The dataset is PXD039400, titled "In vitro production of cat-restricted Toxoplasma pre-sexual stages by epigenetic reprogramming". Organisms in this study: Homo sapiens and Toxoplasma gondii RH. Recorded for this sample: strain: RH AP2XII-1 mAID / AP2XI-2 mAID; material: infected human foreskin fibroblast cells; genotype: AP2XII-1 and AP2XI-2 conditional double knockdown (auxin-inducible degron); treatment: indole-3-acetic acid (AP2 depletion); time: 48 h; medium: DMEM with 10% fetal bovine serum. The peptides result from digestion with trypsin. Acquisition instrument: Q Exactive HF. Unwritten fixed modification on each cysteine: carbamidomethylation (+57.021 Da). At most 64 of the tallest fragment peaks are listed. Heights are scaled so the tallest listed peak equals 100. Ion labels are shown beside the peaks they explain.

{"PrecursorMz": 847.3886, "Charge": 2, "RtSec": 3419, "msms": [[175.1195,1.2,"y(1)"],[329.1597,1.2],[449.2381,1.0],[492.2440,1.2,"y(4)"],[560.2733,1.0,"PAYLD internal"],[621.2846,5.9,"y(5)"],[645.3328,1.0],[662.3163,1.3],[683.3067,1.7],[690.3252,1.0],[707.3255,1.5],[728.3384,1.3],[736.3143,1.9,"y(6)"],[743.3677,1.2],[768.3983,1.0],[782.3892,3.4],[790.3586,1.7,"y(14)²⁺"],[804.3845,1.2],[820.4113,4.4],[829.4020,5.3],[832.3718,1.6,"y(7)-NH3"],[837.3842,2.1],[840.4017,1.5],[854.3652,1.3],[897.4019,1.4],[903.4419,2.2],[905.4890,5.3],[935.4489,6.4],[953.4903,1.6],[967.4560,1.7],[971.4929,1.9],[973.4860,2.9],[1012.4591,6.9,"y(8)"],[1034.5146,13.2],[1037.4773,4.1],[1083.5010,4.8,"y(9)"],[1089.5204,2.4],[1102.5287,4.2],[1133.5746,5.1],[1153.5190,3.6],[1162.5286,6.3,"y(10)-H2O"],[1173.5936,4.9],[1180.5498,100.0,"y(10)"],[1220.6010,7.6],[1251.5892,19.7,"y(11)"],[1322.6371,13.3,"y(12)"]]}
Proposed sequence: GGQEAAPAYLDEETSR (99%)
Modified residues: none; Formula: C70H108N20O29; Intensity explained: 62%; Bond coverage: 10 of 15; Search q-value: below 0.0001; Measured neutral mass: 1692.763 Da